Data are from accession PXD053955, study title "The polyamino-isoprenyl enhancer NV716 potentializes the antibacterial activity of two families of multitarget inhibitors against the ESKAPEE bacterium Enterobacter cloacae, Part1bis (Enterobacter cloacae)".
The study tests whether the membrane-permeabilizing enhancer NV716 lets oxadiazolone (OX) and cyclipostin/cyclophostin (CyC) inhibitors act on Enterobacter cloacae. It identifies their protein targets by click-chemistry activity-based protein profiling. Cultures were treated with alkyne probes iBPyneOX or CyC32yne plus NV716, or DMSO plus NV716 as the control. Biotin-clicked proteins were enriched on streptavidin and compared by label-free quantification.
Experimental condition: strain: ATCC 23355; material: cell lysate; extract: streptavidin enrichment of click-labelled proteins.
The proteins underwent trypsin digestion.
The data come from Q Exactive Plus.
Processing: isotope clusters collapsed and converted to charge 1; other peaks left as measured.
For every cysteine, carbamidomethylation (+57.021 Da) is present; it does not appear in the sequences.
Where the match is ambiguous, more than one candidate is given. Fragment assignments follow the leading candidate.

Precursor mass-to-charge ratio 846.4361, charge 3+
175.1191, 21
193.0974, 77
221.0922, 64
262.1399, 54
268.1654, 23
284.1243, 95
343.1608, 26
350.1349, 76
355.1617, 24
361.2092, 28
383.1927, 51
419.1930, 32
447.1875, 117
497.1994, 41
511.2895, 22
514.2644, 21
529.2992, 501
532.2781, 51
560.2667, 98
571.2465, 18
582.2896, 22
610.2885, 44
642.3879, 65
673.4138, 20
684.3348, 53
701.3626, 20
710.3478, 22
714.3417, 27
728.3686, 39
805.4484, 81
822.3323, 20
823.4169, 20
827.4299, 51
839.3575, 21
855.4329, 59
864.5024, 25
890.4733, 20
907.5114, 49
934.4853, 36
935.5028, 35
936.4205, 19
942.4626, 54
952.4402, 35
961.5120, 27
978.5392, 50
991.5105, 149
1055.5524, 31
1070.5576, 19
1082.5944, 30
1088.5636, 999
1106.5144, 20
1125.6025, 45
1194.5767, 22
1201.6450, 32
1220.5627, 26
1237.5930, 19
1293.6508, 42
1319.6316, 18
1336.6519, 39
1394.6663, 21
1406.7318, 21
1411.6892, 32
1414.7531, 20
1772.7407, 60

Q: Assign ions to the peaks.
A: y(2) +DK (262.14), y(3) +V (361.21), y(5) +PA (529.30), y(6) +I (642.39), y(7) +Y (805.45), y(8) +E (934.49), y(9) +G (991.51), y(10) +P (1088.56), y(11) +I (1201.65), y(14) +GGV (1414.75), y(22)+++ (827.43), b(2) +GY (221.09), b(3) +E (350.13), b(4) +F (497.20), b(5) +I (610.29), b(7) +ND (839.36), b(8) +I (952.44), b(11) +K(carb)GG (1237.59), b(12) +V (1336.65), y(5)-H2O (511.29), y(10)-H2O (1070.56), b(7)-NH3 (822.33), b(9)-NH3 (1106.51), b(11)-NH3 (1220.56), b(12)-NH3 (1319.63), a(2) (193.10), a(5) (582.29), int. IPG (268.17), int. PGE (284.12), int. IND (343.16), int. PAVD (383.19), int. PGEY (447.19), int. NDIK(carb) (514.26)

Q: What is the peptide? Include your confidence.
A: GYEFINDIK(carb)GGVIPGEYIPAVDK
P(correct): 0.90